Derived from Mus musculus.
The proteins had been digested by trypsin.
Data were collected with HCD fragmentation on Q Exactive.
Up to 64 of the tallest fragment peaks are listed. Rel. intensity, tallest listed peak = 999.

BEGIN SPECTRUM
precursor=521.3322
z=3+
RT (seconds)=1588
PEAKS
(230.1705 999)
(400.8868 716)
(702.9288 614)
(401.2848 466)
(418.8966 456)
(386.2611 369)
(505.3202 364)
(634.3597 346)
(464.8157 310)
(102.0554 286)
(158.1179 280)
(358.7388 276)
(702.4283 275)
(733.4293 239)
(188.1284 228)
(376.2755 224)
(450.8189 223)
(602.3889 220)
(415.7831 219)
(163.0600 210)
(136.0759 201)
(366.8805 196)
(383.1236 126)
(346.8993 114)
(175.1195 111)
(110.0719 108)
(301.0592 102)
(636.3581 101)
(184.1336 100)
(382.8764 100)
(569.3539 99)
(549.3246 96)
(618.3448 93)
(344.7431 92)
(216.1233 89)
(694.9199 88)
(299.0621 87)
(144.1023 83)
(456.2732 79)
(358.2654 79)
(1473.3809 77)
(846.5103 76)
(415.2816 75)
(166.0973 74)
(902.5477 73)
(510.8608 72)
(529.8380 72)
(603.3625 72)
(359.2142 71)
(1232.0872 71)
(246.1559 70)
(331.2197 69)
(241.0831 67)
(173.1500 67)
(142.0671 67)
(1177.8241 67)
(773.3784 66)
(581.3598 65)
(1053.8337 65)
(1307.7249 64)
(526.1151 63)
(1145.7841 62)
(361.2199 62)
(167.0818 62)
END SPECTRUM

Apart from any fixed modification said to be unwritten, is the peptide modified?
Yes: a TMT 6/10/11-plex tag on the N-terminus, a TMT 6/10/11-plex tag on K2 and a TMT 6/10/11-plex tag on K7.

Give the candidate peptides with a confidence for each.
[TMT6plex]-EK[TMT6plex]LVEEK[TMT6plex] - very strong, 99%

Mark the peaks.
102.0554: Imm-E
230.1705: whole tag
331.2197: a1
358.2654: y1-18
358.7388: b2^2+
359.2142: b1
376.2755: y1
415.2816: b3^2+
464.8157: b4^2+
505.3202: y2
602.3889: y6^2+
634.3597: y3
733.4293: y4
846.5103: y5